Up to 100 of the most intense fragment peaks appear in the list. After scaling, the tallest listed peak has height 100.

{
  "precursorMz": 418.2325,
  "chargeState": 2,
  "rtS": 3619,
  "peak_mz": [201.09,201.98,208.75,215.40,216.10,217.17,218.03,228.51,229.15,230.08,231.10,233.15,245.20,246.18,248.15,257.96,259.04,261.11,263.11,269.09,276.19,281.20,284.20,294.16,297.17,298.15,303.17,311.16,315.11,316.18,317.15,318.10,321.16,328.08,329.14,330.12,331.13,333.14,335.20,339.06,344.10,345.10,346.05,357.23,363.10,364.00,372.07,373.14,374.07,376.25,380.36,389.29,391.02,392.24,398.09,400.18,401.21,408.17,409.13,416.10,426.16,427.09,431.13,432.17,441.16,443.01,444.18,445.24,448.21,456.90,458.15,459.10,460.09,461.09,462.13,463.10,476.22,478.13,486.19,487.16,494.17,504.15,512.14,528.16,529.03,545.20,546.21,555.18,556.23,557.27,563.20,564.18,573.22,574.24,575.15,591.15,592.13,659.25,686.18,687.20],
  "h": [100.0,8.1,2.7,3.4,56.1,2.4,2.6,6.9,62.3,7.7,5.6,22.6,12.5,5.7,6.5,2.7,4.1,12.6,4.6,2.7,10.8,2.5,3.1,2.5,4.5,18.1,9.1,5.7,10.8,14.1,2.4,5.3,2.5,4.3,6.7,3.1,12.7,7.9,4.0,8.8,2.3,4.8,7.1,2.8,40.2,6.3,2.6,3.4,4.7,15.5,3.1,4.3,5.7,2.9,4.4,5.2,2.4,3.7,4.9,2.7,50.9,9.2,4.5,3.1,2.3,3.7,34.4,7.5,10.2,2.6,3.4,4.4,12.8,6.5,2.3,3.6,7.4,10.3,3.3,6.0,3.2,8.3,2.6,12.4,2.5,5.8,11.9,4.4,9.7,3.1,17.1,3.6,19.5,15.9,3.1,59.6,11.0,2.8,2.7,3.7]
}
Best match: DLSQFIL (65%)
Measured neutral mass: 834.450 Da
Fragment matches: 201.09: a2+, 229.15: b2+, 245.20: y2+, 298.15: b3-H2O+, 316.18: b3+, 426.16: b4-H2O+, 427.09: b4-H2O+ isotope, 444.18: b4+, 445.24: b4+ isotope, 573.22: b5-H2O+, 591.15: b5+, 592.13: b5+ isotope

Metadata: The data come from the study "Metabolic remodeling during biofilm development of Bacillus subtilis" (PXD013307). The sample derives from Bacillus subtilis subsp. subtilis NCIB 3610 = ATCC 6051 = DSM 10. Peptides were generated by digestion with trypsin. How were the ions fragmented? By HCD. MS2 resolution: low (0.5 m/z tolerance).